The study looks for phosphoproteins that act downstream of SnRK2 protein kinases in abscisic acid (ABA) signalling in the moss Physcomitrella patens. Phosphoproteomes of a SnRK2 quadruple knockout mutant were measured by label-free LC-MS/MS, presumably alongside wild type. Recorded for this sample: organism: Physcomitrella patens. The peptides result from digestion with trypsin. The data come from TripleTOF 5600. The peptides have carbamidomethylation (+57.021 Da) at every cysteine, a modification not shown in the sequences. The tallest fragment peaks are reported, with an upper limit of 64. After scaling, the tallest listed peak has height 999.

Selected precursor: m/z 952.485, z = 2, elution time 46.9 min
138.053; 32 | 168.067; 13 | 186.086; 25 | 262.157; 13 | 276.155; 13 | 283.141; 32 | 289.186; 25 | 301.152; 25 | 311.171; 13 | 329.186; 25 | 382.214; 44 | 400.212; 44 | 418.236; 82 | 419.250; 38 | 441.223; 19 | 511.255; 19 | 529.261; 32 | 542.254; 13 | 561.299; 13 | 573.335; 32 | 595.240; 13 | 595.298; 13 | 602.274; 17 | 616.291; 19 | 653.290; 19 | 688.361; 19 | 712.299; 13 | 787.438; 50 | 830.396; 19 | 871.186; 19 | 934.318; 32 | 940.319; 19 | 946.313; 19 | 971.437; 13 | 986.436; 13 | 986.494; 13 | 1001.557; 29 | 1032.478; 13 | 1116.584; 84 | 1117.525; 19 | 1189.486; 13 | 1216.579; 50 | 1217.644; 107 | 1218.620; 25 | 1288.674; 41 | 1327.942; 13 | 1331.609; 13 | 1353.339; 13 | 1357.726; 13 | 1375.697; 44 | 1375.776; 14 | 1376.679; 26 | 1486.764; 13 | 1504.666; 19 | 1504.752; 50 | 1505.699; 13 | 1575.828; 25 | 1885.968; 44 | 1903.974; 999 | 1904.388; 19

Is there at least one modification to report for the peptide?
No modifications to list.

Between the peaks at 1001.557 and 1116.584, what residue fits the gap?
Observed difference: 115.027. Matching residue: aspartate (D). Residue mass: 115.027.

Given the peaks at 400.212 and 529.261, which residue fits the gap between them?
The peaks are 129.049 apart, matching glutamate (E) with residue mass 129.043.

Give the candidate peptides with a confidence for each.
1) VGATAESATDTIVDNAVAAK | confident

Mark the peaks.
289.186 y3; 573.335 y6; 688.361 y7; 787.438 y8; 1001.557 y10; 1116.584 y11; 1217.644 y12; 1288.674 y13; 1375.697 y14; 1504.752 y15; 329.186 b4; 400.212 b5; 529.261 b6; 616.291 b7; 1117.525 b12; 1331.609 b14; 1486.764 y15-H2O; 830.396 y17-NH3²⁺; 311.171 b4-H2O; 382.214 b5-H2O; 511.255 b6-H2O; 986.436 b11-H2O; 301.152 int. GATA